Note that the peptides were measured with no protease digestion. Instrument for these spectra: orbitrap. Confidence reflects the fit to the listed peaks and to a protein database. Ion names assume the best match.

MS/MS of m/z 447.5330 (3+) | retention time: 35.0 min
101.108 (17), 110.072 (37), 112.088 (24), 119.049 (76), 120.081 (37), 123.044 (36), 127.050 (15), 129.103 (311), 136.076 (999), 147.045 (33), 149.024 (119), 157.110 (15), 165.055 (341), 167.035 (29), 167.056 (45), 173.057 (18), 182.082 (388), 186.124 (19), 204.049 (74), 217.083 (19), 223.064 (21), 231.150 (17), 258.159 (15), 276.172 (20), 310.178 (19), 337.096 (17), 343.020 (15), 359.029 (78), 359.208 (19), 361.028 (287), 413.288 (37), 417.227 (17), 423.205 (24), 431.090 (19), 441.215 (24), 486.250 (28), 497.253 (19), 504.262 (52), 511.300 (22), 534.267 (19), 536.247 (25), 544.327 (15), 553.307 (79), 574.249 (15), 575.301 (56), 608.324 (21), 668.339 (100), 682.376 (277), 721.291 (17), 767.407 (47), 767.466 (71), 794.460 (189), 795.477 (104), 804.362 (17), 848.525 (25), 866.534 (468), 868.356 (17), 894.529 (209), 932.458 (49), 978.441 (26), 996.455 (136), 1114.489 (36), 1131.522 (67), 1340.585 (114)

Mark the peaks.
a1 (101.108), imm F (120.081), imm Y (136.076), y1 (182.082), b2-18 (258.159), b2 (276.172), b3-64 (359.208), b3 (423.205), b8^2 (441.215), b5-64 (544.327), b5 (608.324), b9-18 (978.441), b9 (996.455), precursor (1340.585)

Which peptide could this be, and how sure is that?
KFM(+15.99)GKTDGDYY - confident

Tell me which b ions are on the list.
b2, b3, b5, b8 and b9.

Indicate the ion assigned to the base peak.
m/z 136.076 is identified as imm Y, representing the immonium ion of tyrosine.

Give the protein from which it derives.
CWF19-like protein 2 (CWF19L2, Q2TBE0), residues 624 to 634.